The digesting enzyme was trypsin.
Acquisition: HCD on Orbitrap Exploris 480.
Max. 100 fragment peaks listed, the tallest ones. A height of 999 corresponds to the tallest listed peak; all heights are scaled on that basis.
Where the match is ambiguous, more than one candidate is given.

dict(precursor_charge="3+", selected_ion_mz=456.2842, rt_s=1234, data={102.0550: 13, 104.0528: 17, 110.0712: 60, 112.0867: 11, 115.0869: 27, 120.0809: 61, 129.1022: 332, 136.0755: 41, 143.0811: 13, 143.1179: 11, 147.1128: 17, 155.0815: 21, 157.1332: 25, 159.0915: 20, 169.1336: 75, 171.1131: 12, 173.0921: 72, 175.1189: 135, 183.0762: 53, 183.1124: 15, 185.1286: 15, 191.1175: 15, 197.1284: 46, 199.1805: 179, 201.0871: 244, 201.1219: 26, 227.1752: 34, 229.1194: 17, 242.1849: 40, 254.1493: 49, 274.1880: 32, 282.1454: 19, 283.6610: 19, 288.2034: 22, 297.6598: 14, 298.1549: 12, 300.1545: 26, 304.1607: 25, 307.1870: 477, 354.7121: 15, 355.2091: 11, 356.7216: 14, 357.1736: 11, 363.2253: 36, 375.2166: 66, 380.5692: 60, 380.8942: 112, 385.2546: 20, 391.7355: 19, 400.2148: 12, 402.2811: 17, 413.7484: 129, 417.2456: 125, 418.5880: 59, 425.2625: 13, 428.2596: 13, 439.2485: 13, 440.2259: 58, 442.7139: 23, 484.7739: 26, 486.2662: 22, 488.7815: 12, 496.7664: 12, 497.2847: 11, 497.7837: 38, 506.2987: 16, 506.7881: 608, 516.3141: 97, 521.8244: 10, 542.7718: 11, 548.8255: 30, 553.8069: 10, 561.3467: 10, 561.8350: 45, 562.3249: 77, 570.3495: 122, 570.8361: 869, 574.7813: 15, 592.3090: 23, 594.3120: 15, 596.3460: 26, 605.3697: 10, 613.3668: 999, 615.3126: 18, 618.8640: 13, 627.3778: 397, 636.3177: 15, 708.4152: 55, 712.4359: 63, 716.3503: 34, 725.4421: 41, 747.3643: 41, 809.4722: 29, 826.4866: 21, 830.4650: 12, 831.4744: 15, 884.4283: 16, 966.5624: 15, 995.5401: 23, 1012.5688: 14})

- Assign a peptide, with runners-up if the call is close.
  ILKWTPSRPLR
Match confidence: secure, 99%

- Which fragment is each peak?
  112.0867  Imm-R-NH3
159.0915  Imm-W
169.1336  b3-H2O++
175.1189  y1
199.1805  a2
227.1752  b2
242.1849  int. LK
288.2034  y2
354.7121  y6-NH3++
363.2253  y6++
380.8942  y9+++
385.2546  y3
413.7484  b7++
418.5880  y10+++
497.7837  y8-H2O++
506.7881  y8++
561.8350  y9-H2O++
562.3249  y9-NH3++
570.8361  y9++
618.8640  y10-NH3++
627.3778  y10++
708.4152  y6-NH3
725.4421  y6
826.4866  b7
995.5401  y8-NH3
1012.5688  y8
Apparently also in the isolation window: EAVPVLER, 2+, precursor 456.76. Ions: b2 201.0871, b3 300.1545, y2 304.1607, y3 417.2456, y4 516.3141, y5 613.3668, y6 712.4359